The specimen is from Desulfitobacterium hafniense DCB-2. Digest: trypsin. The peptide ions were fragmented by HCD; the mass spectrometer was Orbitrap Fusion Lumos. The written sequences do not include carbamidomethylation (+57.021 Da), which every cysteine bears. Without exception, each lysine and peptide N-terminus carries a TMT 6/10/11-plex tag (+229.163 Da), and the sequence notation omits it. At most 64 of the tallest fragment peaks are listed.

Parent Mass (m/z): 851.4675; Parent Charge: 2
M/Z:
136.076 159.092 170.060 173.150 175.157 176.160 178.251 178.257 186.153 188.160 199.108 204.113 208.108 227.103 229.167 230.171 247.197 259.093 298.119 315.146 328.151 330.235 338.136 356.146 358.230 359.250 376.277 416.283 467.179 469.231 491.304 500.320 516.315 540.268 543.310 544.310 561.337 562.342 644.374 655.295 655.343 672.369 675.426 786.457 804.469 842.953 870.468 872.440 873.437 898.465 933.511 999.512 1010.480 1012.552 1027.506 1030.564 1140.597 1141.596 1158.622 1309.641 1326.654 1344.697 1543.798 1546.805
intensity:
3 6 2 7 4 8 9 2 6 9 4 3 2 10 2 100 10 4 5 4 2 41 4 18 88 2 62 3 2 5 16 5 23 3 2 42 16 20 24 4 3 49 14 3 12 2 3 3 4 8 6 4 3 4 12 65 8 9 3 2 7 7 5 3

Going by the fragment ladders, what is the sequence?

Precursor at m/z 851.4675 and 2+, hence neutral mass 1700.920 Da.

We read the y series from the C-terminus, starting from water plus a proton (19.018):
y1 376.277: +357.259 = K(+229.16)
y2 491.304: +115.027 = D
y3 562.342: +71.038 = A
y4 675.426: +113.084 = L/I
y5 804.469: +129.043 = E
y6 933.511: +129.042 = E
y7 1030.564: +97.053 = P
y8 1158.622: +128.058 = Q
y9 1344.697: +186.075 = W
Whole peptide (MH+) minus the last y ion: 357.23 = Q with the terminal +229.16

b-ion series, N-terminus onward, starting at 1.007 (a proton):
b1 358.230: +357.223 = Q with the terminal +229.16
b2 544.310: +186.080 = W
b3 672.369: +128.059 = Q
b5 898.465: +226.096 = a gap consistent with E + P
b6 1027.506: +129.041 = E
b7 1140.597: +113.091 = L/I
b9 1326.654: +186.057 = a gap consistent with A + D, or E + G
How far from the last b ion to MH+ minus water? 357.26 = K(+229.16)

Record: peptide QWQPEELADK, matched; mass 1700.914 Da, calculated. The steps do not tell L from I, so the letters chosen there are not shown by the ladders.

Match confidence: 0.99
Identified fragments: 159.09 [immonium W]; 199.11 [internal PE-CO]; 227.10 [internal PE]; 230.17 [intact tag]; 259.09 [internal EE]; 315.15 [internal WQ]; 330.24 [a1]; 338.14 [internal PEE-H2O]; 356.15 [internal PEE]; 358.23 [b1]; 359.25 [y1-NH3]; 376.28 [y1]; 469.23 [internal PEEL]; 491.30 [y2]; 516.32 [a2]; 540.27 [internal PEELA]; 544.31 [b2]; 562.34 [y3]; 644.37 [a3]; 655.30 [internal PEELAD]; 655.34 [b3-NH3]; 672.37 [b3]; 675.43 [y4]; 786.46 [y5-H2O]; 804.47 [y5]; 842.95 [precursor-NH3++]; 870.47 [a5]; 898.47 [b5]; 933.51 [y6]; 999.51 [a6]; 1010.48 [b6-NH3]; 1012.55 [y7-H2O]; 1027.51 [b6]; 1030.56 [y7]; 1140.60 [b7]; 1141.60 [y8-NH3]; 1158.62 [y8]; 1309.64 [b9-NH3]; 1326.65 [b9]; 1344.70 [y9]